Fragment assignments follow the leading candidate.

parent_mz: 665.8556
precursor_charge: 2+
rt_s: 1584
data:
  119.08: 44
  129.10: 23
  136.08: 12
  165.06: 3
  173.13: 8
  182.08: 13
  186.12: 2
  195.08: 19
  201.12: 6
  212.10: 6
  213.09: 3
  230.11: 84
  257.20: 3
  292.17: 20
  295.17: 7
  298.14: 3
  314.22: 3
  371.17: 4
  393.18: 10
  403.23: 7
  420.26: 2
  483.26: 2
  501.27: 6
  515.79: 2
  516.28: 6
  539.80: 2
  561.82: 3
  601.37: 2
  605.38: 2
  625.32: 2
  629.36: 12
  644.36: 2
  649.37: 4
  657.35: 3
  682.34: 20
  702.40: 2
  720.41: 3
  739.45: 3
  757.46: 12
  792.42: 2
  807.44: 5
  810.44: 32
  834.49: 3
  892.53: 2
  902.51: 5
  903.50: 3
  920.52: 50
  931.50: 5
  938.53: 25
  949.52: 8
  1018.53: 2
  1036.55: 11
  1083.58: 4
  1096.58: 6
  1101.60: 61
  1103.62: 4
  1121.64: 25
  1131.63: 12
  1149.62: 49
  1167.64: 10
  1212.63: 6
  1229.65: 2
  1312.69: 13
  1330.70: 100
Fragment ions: 182.08 (y_1 +Y); 295.17 (y_2 +L); 625.32 (y_5 +KDS); 682.34 (y_6 +G); 810.44 (y_7 +K); 938.53 (y_8 +K); 1101.60 (y_9 +Y); 1229.65 (y_10 +Q); 230.11 (b_2 +TQ); 393.18 (b_3 +Y); 649.37 (b_5 +KK); 834.49 (b_7 +GK); 949.52 (b_8 +D); 1036.55 (b_9 +S); 1149.62 (b_10 +L); 792.42 (y_7-H2O); 920.52 (y_8-H2O); 1083.58 (y_9-H2O); 1212.63 (y_10-NH3); 212.10 (b_2-H2O); 213.09 (b_2-NH3); 931.50 (b_8-H2O); 1018.53 (b_9-H2O); 1131.63 (b_10-H2O); 1121.64 (a_10); 1330.70 (p); 173.13 (int SL-CO); 186.12 (int KG); 201.12 (int SL); 257.20 (int KK); 292.17 (int YK); 314.22 (int KKG); 420.26 (int YKK); 136.08 (immonium Y)
Top candidate: TQYKKGKDSLY
Conf.: 99%
Molecular formula: C60H95N15O19
Share of listed intensity explained: 74%
Cleavages seen: 10 of 10
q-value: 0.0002
Neutral mass: 1329.697 Da
Residues the ladder does not order: none

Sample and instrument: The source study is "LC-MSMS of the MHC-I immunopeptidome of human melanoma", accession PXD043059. Sample organism: Homo sapiens. Experimental condition: extract: MHC class I immunoprecipitated peptides. The peptides under study were measured in the absence of a protease digestion step. The mass spectrometer was orbitrap.